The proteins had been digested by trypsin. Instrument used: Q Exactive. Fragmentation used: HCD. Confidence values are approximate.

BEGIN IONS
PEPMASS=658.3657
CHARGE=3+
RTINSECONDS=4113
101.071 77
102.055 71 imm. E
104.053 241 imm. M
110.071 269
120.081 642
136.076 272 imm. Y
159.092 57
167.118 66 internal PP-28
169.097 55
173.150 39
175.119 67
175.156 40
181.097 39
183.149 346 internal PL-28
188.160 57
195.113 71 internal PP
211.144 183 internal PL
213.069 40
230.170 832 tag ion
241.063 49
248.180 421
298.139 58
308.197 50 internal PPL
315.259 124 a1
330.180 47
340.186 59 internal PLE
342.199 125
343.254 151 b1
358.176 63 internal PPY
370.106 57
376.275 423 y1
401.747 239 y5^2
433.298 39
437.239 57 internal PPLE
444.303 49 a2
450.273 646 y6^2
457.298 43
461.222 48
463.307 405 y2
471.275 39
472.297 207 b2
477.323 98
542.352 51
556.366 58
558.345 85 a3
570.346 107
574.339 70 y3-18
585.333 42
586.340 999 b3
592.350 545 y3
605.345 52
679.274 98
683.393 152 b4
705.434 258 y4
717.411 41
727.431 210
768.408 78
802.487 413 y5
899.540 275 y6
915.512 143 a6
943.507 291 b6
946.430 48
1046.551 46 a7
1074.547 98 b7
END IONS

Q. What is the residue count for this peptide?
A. Residues: 13.

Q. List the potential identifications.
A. {"[TMT6plex]-LENPPYMPPLESK[TMT6plex]": 0.99}
Likely co-fragmented peptide: [TMT6plex]-C[Carbamidomethyl]EC[Carbamidomethyl]PIGFIYNDK[TMT6plex], charge 3, m/z 658.67; its peaks: 605.345: y3 | 679.274: b3 | 768.408: y4 | 946.430: b6